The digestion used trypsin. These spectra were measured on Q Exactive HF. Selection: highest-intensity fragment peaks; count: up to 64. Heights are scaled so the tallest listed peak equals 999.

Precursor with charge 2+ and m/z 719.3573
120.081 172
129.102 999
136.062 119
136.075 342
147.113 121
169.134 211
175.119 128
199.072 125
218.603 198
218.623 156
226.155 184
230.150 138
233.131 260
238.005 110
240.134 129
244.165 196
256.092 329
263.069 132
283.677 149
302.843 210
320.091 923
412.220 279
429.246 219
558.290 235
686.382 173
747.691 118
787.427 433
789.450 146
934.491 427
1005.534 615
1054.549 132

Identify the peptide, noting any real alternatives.
GDM[+15.9949]IAFTKEQGPK, firm

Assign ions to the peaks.
120.08,imm F
129.10,y1-H2O
147.11,y1
226.16,y2-H2O
230.15,internal TK
244.17,y2
256.09,b3-CH4SO
263.07,internal DM[+15.9949]
320.09,b3
412.22,y4-NH3
429.25,y4
558.29,y5
686.38,y6
787.43,y7
934.49,y8
1005.53,y9

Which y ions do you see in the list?
y1, y2, y4, y5, y6, y7, y8 and y9.

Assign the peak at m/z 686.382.
The ion observed at m/z 686.382 is y6. It represents the last 6 residues (KEQGPK), charge 1+.

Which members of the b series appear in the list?
b3.